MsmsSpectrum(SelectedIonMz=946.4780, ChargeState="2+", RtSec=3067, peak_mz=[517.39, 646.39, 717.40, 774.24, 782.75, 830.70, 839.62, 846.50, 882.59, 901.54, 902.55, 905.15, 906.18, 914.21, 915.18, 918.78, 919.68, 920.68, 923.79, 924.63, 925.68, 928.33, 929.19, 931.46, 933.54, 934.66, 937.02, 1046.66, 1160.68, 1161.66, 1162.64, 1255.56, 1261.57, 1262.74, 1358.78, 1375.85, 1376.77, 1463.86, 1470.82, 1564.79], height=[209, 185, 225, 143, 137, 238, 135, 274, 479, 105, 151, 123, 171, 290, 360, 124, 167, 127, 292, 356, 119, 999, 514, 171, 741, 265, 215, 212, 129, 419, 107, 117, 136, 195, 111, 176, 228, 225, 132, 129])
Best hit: ITITSNTN(deam)LSEAEIEQK
Estimated probability: 0.55
Next best: ITITSN(deam)TNLSEAEIEQK (0.45)
Same sequence; the site is what is uncertain.
Protein: Chaperone protein DnaK (dnaK, Q182E8); Location: 471-487; Taxon: Clostridioides difficile; Observed mass: 1890.941 Da
Annotation, assuming the first: 517.39 = y4, 646.39 = y5, 717.40 = y6, 933.54 = y8, 1161.66 = y10, 1262.74 = y11, 1376.77 = y12, 1463.86 = y13, 1564.79 = y14, 839.62 = y15^2+, 1375.85 = b13, 830.70 = y15-H2O^2+, 1470.82 = b14-H2O, 846.50 = y7 or b8, 1046.66 = y9 or b10, 1358.78 = y12-H2O or b13-NH3, 934.66 = y8 iso1, 1162.64 = y10 iso1

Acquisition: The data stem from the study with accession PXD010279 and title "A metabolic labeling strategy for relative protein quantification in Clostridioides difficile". The sample originates from Clostridioides difficile 630. Sample conditions: strain: 630Δerm; material: cells; extract: cytosolic protein fraction; medium: brain heart infusion (BHI) complex medium; time: early stationary phase; internal standard: 15N-labelled cells grown on 15N-CDCM. Enzyme: trypsin. The instrument was LTQ Orbitrap Velos, and the fragmentation method was CID. Fragments were measured at unit resolution, so match them within 0.5 m/z.